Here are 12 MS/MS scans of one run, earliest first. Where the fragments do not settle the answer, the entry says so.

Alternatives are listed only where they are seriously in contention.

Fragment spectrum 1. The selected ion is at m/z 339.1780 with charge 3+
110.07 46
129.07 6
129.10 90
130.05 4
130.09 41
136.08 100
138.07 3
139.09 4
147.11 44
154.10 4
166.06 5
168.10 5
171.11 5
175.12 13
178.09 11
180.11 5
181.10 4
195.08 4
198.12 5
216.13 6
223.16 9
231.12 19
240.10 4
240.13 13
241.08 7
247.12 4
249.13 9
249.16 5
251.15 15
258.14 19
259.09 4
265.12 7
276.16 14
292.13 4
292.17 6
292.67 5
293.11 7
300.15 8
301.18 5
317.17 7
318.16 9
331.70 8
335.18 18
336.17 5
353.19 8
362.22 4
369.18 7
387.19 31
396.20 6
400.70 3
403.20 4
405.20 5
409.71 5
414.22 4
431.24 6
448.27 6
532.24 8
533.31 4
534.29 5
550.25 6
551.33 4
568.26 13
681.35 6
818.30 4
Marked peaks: {"110.07": "Imm-H", "129.10": "y(1)-H2O", "130.09": "y(1)-NH3", "136.08": "Imm-Y", "147.11": "y(1)", "168.10": "b(3)++", "180.11": "b(2)-H2O", "181.10": "b(2)-NH3", "198.12": "b(2)", "223.16": "int(HL-CO)", "241.08": "int(EE-H2O)", "251.15": "int(HL)", "258.14": "y(2)-H2O", "259.09": "int(EE)", "265.12": "int(YE-CO)", "276.16": "y(2)", "293.11": "int(YE)", "317.17": "b(3)-H2O", "318.16": "b(3)-NH3", "335.18": "b(3)", "387.19": "y(3)-H2O", "400.70": "y(6)-H2O++", "405.20": "y(3)", "409.71": "y(6)++", "414.22": "int(HLY)", "431.24": "b(4)-NH3", "448.27": "b(4)", "550.25": "y(4)-H2O", "568.26": "y(4)", "681.35": "y(5)"}
Best candidate: S(-h2o)KHLYEEK
P(correct): 90%
PTMs: dehydration on S1 | Bonds covered: 6 of 7

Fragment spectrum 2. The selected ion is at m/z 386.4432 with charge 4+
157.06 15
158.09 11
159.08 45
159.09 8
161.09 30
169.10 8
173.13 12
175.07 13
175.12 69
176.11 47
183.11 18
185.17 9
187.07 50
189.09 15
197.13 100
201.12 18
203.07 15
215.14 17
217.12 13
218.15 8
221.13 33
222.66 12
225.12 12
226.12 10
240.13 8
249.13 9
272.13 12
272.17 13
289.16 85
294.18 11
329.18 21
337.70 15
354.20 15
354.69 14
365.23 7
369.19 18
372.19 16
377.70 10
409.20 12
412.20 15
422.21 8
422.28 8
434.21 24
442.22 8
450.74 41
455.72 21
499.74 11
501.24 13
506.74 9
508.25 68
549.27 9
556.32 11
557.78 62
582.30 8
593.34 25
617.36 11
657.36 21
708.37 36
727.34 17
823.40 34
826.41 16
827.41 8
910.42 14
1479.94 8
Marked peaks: {"158.09": "y(1)-NH3", "175.12": "y(1)", "215.14": "a(2)", "225.12": "b(2)-H2O", "272.13": "y(2)-NH3", "289.16": "y(2)", "329.18": "y(5)++", "369.19": "int(DRP)", "372.19": "y(9)+++", "434.21": "y(11)+++", "442.22": "y(7)-NH3++", "450.74": "y(7)++", "499.74": "y(8)-NH3++", "501.24": "y(4)", "508.25": "y(8)++", "549.27": "y(9)-NH3++", "557.78": "y(9)++"}
Best candidate: ELGEVDKDRPN(deam)NR
P(correct): 98%
PTMs: deamidation on N11 | Bonds covered: 8 of 12

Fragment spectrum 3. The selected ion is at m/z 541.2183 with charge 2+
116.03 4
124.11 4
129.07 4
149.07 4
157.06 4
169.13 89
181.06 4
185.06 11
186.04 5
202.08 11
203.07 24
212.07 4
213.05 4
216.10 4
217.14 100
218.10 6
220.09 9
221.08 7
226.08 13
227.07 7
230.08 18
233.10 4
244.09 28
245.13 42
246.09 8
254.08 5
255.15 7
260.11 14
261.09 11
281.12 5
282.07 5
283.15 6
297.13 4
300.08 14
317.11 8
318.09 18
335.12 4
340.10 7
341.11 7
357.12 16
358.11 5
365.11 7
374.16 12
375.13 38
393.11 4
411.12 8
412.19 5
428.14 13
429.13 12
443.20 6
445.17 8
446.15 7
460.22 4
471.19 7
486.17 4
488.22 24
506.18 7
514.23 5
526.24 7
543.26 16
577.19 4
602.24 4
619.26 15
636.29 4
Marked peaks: {"202.08": "y(2)-H2O", "203.07": "y(2)-NH3", "217.14": "a(2)", "220.09": "y(2)", "245.13": "b(2)", "317.11": "y(3)-H2O", "318.09": "y(3)-NH3", "335.12": "y(3)", "357.12": "int(MEN-H2O)", "375.13": "int(MEN)", "445.17": "y(4)-H2O", "446.15": "y(4)-NH3", "460.22": "a(4)", "471.19": "b(4)-NH3", "488.22": "b(4)", "506.18": "int(MENM)", "577.19": "y(5)-NH3", "602.24": "b(5)-NH3", "619.26": "b(5)"}
Best candidate: LMENMQN(deam)NS
P(correct): 85%
Not ruled out: LMENMQNN(deam)S (15%)
The fragments leave the site open.
PTMs: deamidation on N7 | Bonds covered: 5 of 8

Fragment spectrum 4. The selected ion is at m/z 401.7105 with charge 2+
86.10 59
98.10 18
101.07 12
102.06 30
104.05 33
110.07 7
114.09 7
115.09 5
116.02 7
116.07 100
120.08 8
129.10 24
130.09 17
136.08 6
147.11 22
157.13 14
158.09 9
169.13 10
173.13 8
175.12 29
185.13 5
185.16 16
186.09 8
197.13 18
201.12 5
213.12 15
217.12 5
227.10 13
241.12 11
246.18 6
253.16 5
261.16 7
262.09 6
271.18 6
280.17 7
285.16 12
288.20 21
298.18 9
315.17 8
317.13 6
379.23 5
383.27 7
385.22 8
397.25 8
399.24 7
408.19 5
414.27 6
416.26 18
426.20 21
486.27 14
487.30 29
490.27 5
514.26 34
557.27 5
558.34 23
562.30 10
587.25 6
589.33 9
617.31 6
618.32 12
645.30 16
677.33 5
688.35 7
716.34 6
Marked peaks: {"98.10": "a(1)", "101.07": "Imm-Q", "104.05": "Imm-M", "129.10": "y(1)-H2O", "130.09": "y(1)-NH3", "147.11": "y(1)", "213.12": "a(2)", "241.12": "b(2)", "246.18": "y(2)", "408.19": "b(4)-H2O", "426.20": "b(4)", "562.30": "y(5)", "677.33": "y(6)"}
Best candidate: (+26)-VDGQMVK
P(correct): 75%
Not ruled out: something else (25%)

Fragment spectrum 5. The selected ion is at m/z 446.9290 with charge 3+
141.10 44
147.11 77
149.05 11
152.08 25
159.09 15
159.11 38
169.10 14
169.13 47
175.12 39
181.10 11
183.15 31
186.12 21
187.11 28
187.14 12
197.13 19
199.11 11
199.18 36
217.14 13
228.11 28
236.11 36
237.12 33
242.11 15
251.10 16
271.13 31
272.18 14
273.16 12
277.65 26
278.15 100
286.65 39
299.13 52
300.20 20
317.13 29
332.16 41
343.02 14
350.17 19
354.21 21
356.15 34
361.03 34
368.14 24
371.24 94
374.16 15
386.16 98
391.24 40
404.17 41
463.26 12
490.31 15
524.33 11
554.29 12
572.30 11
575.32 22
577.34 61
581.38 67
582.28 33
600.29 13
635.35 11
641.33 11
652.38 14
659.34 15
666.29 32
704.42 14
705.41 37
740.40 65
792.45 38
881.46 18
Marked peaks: {"175.12": "y(1)", "186.12": "y(3)++", "187.14": "a(2)", "197.13": "b(2)-H2O", "277.65": "b(5)-H2O++", "286.65": "b(5)++", "354.21": "y(3)-NH3", "371.24": "y(3)", "554.29": "b(5)-H2O", "572.30": "b(5)", "581.38": "y(5)", "641.33": "b(6)-H2O", "659.34": "b(6)", "740.40": "b(7)-H2O"}
Best candidate: TLK(cam)GDSVPIPVR
P(correct): 30%
Not ruled out: something else (70%)

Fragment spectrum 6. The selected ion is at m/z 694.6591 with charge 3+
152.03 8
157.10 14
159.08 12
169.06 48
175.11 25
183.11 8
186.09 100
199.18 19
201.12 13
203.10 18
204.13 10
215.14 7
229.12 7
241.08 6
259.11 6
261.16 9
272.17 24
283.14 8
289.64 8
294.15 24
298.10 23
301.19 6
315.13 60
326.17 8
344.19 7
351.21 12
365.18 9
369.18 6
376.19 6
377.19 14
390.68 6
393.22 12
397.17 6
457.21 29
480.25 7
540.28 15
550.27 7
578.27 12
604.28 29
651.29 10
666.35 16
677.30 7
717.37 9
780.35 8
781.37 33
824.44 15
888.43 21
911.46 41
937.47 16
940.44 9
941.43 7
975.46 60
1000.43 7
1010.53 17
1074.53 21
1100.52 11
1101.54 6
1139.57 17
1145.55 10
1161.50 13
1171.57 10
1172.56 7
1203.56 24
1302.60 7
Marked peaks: {"175.11": "a(2)", "203.10": "b(2)", "351.21": "y(3)", "390.68": "b(7)++", "480.25": "y(4)", "666.35": "y(6)", "780.35": "b(7)", "781.37": "y(7)", "937.47": "y(9)", "940.44": "y(17)++", "1100.52": "y(10)", "1171.57": "y(11)", "1302.60": "y(12)"}
Best candidate: TTPTQNHMAYGVN(deam)SVEGFK
P(correct): 99%
PTMs: deamidation on N13 | Bonds covered: 9 of 18

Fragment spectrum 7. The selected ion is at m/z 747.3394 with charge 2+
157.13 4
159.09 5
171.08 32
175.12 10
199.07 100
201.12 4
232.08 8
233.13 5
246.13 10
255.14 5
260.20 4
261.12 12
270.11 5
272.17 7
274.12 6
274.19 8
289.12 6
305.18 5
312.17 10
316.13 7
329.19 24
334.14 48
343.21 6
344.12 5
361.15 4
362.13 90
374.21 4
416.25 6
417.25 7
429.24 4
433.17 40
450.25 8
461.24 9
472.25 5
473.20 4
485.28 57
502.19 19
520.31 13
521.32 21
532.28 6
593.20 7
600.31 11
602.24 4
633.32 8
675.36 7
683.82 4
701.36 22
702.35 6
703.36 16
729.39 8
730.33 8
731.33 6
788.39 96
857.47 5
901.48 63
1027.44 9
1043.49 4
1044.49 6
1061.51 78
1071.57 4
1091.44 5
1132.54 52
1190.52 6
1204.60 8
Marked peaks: {"171.08": "a(2)", "175.12": "y(1)", "199.07": "b(2)", "201.12": "int(LS)", "232.08": "int(AC(cam))", "246.13": "int(C(cam)L-CO)", "255.14": "y(2)-NH3", "272.17": "y(2)", "274.12": "int(C(cam)L)", "312.17": "y(3)-NH3", "329.19": "y(3)", "334.14": "a(3)", "344.12": "b(3)-H2O", "361.15": "int(C(cam)LS)", "362.13": "b(3)", "433.17": "b(4)", "485.28": "y(5)", "593.20": "b(5)", "600.31": "y(6)", "701.36": "y(7)", "788.39": "y(8)", "901.48": "y(9)", "1043.49": "y(10)-H2O", "1044.49": "y(10)-NH3", "1061.51": "y(10)", "1132.54": "y(11)"}
Best candidate: (+26)-DGYAC(cam)LSTDGVGPR
P(correct): 90%
PTMs: an acetaldehyde adduct on the N-terminus and carbamidomethylation on C5 | Bonds covered: 11 of 13

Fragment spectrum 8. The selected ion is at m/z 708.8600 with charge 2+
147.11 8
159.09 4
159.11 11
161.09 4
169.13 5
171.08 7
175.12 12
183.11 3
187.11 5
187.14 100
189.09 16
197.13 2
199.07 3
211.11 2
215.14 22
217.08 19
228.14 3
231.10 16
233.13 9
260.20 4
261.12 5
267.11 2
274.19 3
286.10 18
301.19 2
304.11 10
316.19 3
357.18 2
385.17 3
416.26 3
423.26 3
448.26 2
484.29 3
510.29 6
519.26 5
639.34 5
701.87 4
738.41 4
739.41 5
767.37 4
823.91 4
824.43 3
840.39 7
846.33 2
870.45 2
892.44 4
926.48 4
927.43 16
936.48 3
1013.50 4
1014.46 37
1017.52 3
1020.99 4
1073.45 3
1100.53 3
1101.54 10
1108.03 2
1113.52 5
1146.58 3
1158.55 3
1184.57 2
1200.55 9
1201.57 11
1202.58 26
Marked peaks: {"147.11": "y(1)", "187.14": "a(2)", "197.13": "b(2)-H2O", "215.14": "b(2)", "260.20": "y(2)", "316.19": "b(3)", "423.26": "y(3)", "510.29": "y(4)", "639.34": "y(5)", "738.41": "y(6)", "739.41": "y(6) isotope", "926.48": "y(8)", "1013.50": "y(9)", "1100.53": "y(10)", "1101.54": "y(10) isotope", "1201.57": "y(11)", "1202.58": "y(11) isotope"}
Best candidate: TITSSGMVESYLK selected as M+1
P(correct): 99%
PTMs: none | Bonds covered: 10 of 12

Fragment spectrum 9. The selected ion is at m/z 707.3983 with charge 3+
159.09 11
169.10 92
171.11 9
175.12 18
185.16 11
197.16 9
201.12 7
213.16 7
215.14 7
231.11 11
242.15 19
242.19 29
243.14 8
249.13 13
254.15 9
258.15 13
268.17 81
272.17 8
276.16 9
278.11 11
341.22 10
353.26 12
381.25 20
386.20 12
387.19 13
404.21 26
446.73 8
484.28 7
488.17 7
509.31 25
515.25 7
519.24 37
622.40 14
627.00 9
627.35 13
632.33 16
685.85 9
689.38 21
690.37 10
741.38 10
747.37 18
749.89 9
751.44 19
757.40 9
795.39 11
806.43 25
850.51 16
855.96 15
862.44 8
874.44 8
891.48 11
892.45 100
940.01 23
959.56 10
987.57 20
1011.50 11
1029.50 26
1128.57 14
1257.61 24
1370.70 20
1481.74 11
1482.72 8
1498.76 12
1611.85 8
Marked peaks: {"169.10": "int(PA)", "171.11": "int(AV)", "185.16": "int(VL-CO)", "213.16": "int(VL)", "215.14": "int(IE-CO)", "242.15": "int(LQ)", "242.19": "b(2)", "243.14": "int(IE)", "258.15": "y(2)-H2O", "268.17": "int(PAV)", "276.16": "y(2)", "341.22": "int(VLQ)", "381.25": "int(PAVL)", "386.20": "y(3)-H2O", "387.19": "y(3)-NH3", "404.21": "y(3)", "446.73": "y(7)++", "509.31": "int(PAVLQ)", "515.25": "y(8)++", "519.24": "y(4)", "622.40": "int(PAVLQI)", "627.00": "y(16)+++", "632.33": "y(5)", "685.85": "y(11)++", "741.38": "y(12)-NH3++", "749.89": "y(12)++", "795.39": "y(6)", "806.43": "y(13)++", "855.96": "y(14)++", "874.44": "y(7)-H2O", "891.48": "y(15)++", "892.45": "y(7)", "940.01": "y(16)++", "1011.50": "y(8)-H2O", "1029.50": "y(8)", "1128.57": "y(9)", "1257.61": "y(10)", "1370.70": "y(11)", "1481.74": "y(12)-NH3", "1498.76": "y(12)", "1611.85": "y(13)"}
Best candidate: IKPAVLQIEVHPYLN(deam)QEK
P(correct): 99%
PTMs: deamidation on N15 | Bonds covered: 15 of 17

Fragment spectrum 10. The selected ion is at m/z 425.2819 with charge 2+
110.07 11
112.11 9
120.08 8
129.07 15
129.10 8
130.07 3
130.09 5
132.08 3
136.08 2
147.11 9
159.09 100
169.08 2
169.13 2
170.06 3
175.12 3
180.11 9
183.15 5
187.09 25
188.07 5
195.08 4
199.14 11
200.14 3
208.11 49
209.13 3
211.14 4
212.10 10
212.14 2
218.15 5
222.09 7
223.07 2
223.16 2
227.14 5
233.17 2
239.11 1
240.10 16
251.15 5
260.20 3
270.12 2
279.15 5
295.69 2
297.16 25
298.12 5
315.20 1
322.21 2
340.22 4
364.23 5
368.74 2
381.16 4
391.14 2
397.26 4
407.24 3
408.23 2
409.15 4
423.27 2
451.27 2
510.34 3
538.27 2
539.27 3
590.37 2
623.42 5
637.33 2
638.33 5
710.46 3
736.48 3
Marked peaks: {"110.07": "Imm-H", "112.11": "a(1)", "129.10": "y(1)-H2O", "130.09": "y(1)-NH3", "147.11": "y(1)", "199.14": "a(2)", "209.13": "b(2)-H2O", "227.14": "b(2)", "260.20": "y(2)", "295.69": "b(5)++", "322.21": "b(3)-H2O", "340.22": "b(3)", "397.26": "y(3)", "510.34": "y(4)", "590.37": "b(5)", "623.42": "y(5)", "710.46": "y(6)"}
Best candidate: (+26)-ISLLHLK
P(correct): 60%
Not ruled out: something else (40%)

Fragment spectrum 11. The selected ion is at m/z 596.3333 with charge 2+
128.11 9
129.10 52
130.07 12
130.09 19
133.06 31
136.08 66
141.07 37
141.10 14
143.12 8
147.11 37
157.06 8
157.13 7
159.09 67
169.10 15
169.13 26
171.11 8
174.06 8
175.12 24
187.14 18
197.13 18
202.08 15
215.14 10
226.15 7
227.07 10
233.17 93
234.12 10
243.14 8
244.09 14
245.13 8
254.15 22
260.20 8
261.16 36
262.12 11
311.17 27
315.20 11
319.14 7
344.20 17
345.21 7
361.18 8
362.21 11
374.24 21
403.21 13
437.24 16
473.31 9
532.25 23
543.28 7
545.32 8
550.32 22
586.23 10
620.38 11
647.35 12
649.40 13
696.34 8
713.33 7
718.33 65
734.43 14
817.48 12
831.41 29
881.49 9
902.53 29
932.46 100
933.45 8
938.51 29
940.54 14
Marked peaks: {"129.10": "y(1)-H2O", "130.09": "y(1)-NH3", "141.07": "b(2)", "147.11": "y(1)", "226.15": "a(3)", "254.15": "b(3)", "260.20": "y(2)", "311.17": "b(4)", "319.14": "int(GFN)", "361.18": "int(NFV)", "374.24": "y(3)", "473.31": "y(4)", "620.38": "y(5)", "734.43": "y(6)", "881.49": "y(7)", "932.46": "b(9)", "938.51": "y(8)"}
Best candidate: (+26)-GGLGFNFVNIK
P(correct): 90%
PTMs: an acetaldehyde adduct on the N-terminus | Bonds covered: 9 of 10

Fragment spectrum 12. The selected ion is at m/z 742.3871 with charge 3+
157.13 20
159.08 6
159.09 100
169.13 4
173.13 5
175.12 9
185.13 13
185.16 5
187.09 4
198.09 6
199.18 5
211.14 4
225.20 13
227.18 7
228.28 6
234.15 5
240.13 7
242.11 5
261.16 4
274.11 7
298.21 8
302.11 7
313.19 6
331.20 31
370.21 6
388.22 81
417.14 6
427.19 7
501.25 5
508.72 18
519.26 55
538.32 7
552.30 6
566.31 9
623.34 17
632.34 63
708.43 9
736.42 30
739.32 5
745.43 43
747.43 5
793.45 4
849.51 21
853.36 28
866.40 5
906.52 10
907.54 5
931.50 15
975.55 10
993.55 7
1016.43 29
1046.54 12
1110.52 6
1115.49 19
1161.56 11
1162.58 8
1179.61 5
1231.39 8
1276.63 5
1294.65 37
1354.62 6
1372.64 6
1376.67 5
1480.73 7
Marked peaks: {"157.13": "a(2)", "159.08": "int(SA)", "159.09": "Imm-W", "185.13": "b(2)", "199.18": "int(LL-CO)", "227.18": "int(LL)", "234.15": "y(2)", "242.11": "int(GPS)", "298.21": "b(3)", "313.19": "y(3)-H2O", "331.20": "y(3)", "370.21": "y(4)-H2O", "388.22": "y(4)", "417.14": "int(DDW)", "501.25": "y(5)-H2O", "519.26": "y(5)", "538.32": "a(5)", "566.31": "b(5)", "623.34": "b(6)", "632.34": "y(6)", "708.43": "a(7)", "736.42": "b(7)", "745.43": "y(7)", "849.51": "b(8)", "906.52": "b(9)", "931.50": "y(8)", "975.55": "b(10)-H2O", "993.55": "b(10)", "1046.54": "y(9)", "1161.56": "y(10)", "1179.61": "b(12)", "1276.63": "b(13)-H2O", "1294.65": "b(13)", "1376.67": "y(13)", "1480.73": "b(14)"}
Best candidate: ALLMHGLLGSADDWLLMGPSK
P(correct): 99%
PTMs: none | Bonds covered: 17 of 20

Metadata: Derived from Bombyx mori. Protease used: trypsin. Fragmentation: HCD; instrument: Orbitrap Exploris 480.